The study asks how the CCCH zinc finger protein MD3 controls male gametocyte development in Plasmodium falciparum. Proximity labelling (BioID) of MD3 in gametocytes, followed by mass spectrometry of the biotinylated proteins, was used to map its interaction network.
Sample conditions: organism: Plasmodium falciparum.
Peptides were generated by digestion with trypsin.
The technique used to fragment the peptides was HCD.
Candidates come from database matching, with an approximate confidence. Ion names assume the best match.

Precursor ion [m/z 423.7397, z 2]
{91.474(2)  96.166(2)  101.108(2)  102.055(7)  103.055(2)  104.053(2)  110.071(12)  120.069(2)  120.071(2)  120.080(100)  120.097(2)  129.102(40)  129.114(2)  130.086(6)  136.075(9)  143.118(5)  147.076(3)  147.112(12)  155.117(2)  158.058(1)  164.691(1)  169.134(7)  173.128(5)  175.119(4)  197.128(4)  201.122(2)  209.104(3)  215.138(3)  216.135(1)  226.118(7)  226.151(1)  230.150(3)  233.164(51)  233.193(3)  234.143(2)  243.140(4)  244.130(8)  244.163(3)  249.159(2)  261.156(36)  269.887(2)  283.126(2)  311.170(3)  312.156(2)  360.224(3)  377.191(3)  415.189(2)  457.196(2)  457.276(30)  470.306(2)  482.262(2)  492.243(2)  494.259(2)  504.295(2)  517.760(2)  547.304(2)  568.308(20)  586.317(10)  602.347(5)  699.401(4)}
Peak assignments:
147.112 y1+ +K
360.224 y3+ +VN
457.276 y4+ +P
699.401 y6+ +LE
261.156 b2+ +FL
586.317 b5+ +EPV
129.102 y1-H2O+
130.086 y1-NH3+
244.130 y2-NH3+
568.308 b5-H2O+
233.164 a2+
169.134 internal PV-CO
197.128 internal PV
311.170 internal PVN
101.108 immonium K
102.055 immonium E
120.080 immonium F
Interpretation: FLEPVNK
Probability correct: 99%
Modifications: none; Chemical formula: C40H63N9O11; Monoisotopic mass: 845.4647 Da; Precursor error: +0.2 ppm; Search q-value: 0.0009; Precursor neutral mass: 845.465 Da; Residues whose order the peaks leave open: none